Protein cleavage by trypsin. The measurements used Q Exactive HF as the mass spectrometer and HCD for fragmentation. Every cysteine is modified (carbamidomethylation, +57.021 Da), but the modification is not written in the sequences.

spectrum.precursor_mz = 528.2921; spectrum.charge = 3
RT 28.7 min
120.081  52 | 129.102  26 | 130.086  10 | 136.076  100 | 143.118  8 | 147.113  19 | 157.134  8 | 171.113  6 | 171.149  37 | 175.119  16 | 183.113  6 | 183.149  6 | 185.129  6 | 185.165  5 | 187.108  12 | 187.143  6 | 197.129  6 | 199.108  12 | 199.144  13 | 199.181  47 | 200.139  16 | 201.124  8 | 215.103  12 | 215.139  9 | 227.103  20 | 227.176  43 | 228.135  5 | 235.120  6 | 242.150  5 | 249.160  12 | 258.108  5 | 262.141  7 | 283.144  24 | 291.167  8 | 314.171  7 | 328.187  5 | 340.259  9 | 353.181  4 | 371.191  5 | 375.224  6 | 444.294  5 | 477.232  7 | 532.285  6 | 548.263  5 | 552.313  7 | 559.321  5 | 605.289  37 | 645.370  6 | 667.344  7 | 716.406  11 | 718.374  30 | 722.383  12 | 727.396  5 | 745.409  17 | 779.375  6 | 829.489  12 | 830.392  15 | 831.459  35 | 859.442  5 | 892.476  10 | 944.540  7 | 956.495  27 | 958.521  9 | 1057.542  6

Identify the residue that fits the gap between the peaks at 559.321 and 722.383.
For a gap of 163.062, the match is tyrosine (Y), with residue mass 163.063.

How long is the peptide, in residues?
The peptide is 14 residues long.

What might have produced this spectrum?
VVDVLTPHYDVVAR (prob. 99%)

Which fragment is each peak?
136.08 (Y immonium) | 171.15 (a2) | 956.50 (y8) | 175.12 (y1) | 199.14 (b2) | 722.38 (y6) | 477.23 (internal YDVV) | 314.17 (b3) | 1057.54 (y9) | 444.29 (y4) | 859.44 (y7) | 328.19 (internal DVL) | 559.32 (y5) | 353.18 (y6-NH3++)